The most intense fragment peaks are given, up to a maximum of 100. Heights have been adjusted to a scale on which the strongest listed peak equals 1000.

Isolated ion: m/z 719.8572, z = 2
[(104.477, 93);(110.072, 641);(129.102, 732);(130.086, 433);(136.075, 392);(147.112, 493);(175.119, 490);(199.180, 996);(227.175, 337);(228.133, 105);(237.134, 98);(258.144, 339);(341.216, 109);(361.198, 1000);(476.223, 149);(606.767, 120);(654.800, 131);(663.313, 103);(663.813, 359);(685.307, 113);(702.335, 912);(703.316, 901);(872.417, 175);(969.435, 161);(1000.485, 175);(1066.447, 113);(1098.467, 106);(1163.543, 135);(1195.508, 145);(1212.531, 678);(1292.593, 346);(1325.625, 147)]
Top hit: ILNEMRDQYEK
Reliability: confident, 99%
Alternatives: none
Modifications: none
Formula: C61H99N17O21S
Bonds covered: 8 of 10
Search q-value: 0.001
Observed mass: 1437.700 Da
Order taken from the database: M5-D7
Peak annotations: 129.10: y1-18 | 130.09: y1-17 | 136.08: Y immonium | 147.11: y1 | 199.18: a2 | 227.18: b2 | 228.13: int LN | 258.14: y2-18 | 341.22: b3 | 476.22: y7-18^2 | 606.77: y9^2 | 654.80: y10-17^2 | 663.31: y10^2 | 872.42: b7 | 969.44: y7 | 1000.49: b8 | 1098.47: y8 | 1163.54: b9 | 1195.51: y9-17 | 1212.53: y9 | 1292.59: b10 | 1325.63: y10

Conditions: The specimen is from Dreissena polymorpha. Proteins were subjected to digestion with trypsin. Instrument of acquisition: Q Exactive HF.